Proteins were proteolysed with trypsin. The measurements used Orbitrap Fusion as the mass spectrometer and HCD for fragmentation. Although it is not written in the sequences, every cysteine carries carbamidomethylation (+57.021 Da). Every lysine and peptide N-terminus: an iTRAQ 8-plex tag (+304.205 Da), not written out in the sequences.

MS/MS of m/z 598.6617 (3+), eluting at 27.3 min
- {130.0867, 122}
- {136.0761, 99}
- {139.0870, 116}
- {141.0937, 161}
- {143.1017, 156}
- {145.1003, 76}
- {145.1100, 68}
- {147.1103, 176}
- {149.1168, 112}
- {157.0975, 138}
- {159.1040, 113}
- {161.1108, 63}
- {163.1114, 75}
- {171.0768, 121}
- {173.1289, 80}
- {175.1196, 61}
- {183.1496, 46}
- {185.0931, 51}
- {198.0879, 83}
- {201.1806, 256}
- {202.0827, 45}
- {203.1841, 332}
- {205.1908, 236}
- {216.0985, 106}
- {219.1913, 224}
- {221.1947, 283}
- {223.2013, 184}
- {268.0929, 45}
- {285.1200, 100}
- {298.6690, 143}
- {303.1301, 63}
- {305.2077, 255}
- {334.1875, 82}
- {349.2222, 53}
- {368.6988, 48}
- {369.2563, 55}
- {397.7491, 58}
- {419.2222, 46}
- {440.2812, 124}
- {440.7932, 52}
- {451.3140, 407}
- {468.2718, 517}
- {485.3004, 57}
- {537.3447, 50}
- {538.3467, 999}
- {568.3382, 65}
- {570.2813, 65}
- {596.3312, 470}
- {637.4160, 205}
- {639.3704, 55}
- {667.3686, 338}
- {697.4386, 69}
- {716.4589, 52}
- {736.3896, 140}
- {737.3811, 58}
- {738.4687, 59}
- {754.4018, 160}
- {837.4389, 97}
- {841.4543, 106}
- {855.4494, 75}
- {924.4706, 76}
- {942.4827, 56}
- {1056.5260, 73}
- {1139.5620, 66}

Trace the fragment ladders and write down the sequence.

Neutral mass 1792.963 Da (precursor m/z 598.6617, 3+).

From a start of water plus a proton (19.018), the y ions read from the C-terminal end:
y1 451.3140: +432.2962 = K(+304.21)
y2 538.3467: +87.0327 = S
y3 637.4160: +99.0693 = V
y4 738.4687: +101.0527 = T
Last y ion to whole peptide (MH+): 1055.50 = a gap, not read here

b-ion ladder, read starting at the N-terminus, from a single proton (1.007):
b1 468.2718: +467.2645 = Y with the terminal +304.21
b2 596.3312: +128.0594 = Q
b3 667.3686: +71.0374 = A
b4 754.4018: +87.0332 = S
b5 855.4494: +101.0476 = T
b6 942.4827: +87.0333 = S
b7 1056.5260: +114.0433 = N

The match is the peptide YQASTSNTVSK. Its calculated mass is 1792.978 Da.

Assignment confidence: 0.99
Labelled peaks:
- 451.3140: y1
- 538.3467: y2
- 637.4160: y3
- 738.4687: y4
- 468.2718: b1
- 596.3312: b2
- 667.3686: b3
- 754.4018: b4
- 855.4494: b5
- 942.4827: b6
- 1056.5260: b7
- 736.3896: b4-H2O
- 737.3811: b4-NH3
- 837.4389: b5-H2O
- 924.4706: b6-H2O
- 1139.5620: b8-H2O
- 440.2812: a1
- 568.3382: a2
- 639.3704: a3
- 198.0879: NT-H2O internal
- 202.0827: SN internal
- 216.0985: NT internal
- 285.1200: TSN-H2O internal
- 303.1301: TSN internal
- 136.0761: imm Y